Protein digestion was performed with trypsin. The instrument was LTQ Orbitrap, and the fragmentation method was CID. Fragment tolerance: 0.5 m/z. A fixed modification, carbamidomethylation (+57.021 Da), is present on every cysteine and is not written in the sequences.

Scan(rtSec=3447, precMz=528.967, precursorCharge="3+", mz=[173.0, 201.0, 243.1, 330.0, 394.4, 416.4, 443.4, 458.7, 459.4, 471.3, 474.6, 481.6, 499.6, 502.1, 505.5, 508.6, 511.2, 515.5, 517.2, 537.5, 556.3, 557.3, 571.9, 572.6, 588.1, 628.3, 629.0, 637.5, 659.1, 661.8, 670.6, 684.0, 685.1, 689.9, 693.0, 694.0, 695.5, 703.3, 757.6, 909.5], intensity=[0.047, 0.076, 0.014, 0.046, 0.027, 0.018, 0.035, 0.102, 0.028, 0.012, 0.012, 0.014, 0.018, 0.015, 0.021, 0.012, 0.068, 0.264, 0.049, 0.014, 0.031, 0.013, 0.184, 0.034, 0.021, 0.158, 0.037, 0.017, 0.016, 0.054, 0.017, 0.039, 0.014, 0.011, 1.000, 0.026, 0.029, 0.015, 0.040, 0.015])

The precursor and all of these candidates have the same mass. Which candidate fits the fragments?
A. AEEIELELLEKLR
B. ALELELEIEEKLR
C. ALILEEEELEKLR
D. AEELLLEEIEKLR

(D)
The b and y ions that match come to 9 for A, 6 for B, 6 for C and 12 for D.

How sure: high
Explained peaks: y6(2+) 394.4, y7(2+) 458.7, y8(2+) 515.5, y9(2+) 571.9, y10(2+) 628.3, y11(2+) 693.0, y12(2+) 757.6, y12(3+) 505.5, b2 201.0, b4 443.4, b5 556.3, y11-H2O(2+) 684.0, a2 173.0, b5 M+1 557.3